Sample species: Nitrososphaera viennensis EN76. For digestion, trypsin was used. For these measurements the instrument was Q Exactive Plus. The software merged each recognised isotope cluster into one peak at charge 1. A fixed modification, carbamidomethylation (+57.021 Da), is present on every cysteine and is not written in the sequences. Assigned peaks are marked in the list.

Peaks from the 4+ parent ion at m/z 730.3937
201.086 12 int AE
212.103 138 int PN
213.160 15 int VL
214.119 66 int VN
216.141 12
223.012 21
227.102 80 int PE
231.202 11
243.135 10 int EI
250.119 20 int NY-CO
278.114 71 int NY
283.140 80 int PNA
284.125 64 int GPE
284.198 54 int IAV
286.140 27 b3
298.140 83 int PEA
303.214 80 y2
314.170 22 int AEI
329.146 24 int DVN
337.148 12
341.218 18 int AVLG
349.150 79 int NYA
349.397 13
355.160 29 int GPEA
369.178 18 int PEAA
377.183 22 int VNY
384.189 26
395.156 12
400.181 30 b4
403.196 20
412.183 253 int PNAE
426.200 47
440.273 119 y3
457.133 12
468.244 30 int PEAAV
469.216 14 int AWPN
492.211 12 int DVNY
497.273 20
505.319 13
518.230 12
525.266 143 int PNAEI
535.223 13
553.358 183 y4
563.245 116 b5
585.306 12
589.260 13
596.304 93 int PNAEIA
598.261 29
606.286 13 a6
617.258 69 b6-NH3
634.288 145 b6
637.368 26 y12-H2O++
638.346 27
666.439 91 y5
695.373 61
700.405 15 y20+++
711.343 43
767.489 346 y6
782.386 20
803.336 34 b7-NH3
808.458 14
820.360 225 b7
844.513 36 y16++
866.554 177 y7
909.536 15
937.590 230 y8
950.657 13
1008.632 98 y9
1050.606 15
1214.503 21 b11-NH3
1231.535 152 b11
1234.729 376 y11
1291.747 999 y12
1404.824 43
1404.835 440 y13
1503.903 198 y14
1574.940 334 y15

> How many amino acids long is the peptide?
It contains 27 residues.

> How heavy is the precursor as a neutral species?
From (m/z − 1.00728) × 4 we get 2917.546 Da.

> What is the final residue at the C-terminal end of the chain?
K (lysine).

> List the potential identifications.
ADVNYAWPNAEIAVLGPEAAVTIIHRK (secure, 99%)

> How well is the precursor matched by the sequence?
The expected m/z is 730.3935, making the error +0.2 ppm.